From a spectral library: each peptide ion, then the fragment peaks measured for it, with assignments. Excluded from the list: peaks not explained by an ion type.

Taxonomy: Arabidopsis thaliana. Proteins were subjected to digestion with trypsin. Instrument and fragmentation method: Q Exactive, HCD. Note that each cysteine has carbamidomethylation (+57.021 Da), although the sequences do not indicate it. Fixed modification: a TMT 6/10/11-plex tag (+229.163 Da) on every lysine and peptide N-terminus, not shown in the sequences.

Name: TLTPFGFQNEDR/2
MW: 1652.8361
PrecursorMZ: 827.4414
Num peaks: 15
120.083 302 imm. F
158.095 133 y1-NH3
175.122 949 y1
230.174 999 intact tag
290.151 219 y2
303.228 228 a1
331.224 662 b1
416.315 86 a2
444.311 444 b2
527.351 85 b3-H2O
545.359 520 b3
818.937 163 precursor-NH3^2
846.512 173 b6
847.515 173 b6 M+1
1109.531 270 y9
Reliability: 0.99

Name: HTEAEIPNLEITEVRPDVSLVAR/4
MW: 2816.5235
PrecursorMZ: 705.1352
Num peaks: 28
175.118 213 y1
184.106 58 internal PN-CO
212.102 364 internal PN
230.169 125 intact tag
299.162 185 b3^2
325.185 101 internal IPN
334.680 253 b4^2
367.227 129 b1
399.201 305 b5^2
454.228 80 internal EIPN
556.329 202 y10^2
597.316 179 b3
644.407 220 y6
668.353 223 b4
671.375 206 y12^2
727.916 316 y13^2
769.401 159 a5
779.380 53 b5-H2O
792.437 312 y14^2
797.395 999 b5
848.978 219 y15^2
856.485 186 y8
882.486 78 a6
897.490 62 y16-NH3^2
906.003 293 y16^2
910.480 266 b6
946.013 98 y17-NH3^2
954.527 658 y17^2
Reliability: 0.99